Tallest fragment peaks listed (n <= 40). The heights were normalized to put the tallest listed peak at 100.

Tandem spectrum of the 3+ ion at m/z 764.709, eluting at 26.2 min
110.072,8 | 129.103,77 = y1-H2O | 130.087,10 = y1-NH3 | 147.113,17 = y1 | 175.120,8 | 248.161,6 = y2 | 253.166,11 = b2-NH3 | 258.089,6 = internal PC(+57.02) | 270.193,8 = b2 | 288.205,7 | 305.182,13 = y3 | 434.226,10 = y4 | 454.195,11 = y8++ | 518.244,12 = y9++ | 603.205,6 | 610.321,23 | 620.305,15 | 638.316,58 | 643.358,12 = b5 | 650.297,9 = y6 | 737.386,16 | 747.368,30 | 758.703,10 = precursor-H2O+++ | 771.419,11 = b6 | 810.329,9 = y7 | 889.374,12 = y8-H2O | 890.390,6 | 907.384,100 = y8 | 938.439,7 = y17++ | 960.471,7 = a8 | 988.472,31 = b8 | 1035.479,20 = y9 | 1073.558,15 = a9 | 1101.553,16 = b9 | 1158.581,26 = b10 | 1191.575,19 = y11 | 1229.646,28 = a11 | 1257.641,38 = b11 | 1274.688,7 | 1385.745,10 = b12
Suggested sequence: IRFPEQC(+57.02)GIGVKPC(+57.02)SEEGTK
Reliability: almost certain, 99%
PTMs: carbamidomethylation on C7 and carbamidomethylation on C14 | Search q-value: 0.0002 | Observed mass: 2291.105 Da | Order taken from the database: I1-R2, P4-E5, C7-G8, S15-E16

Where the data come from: Protease used: trypsin. Data were collected with HCD fragmentation on Orbitrap Fusion Lumos.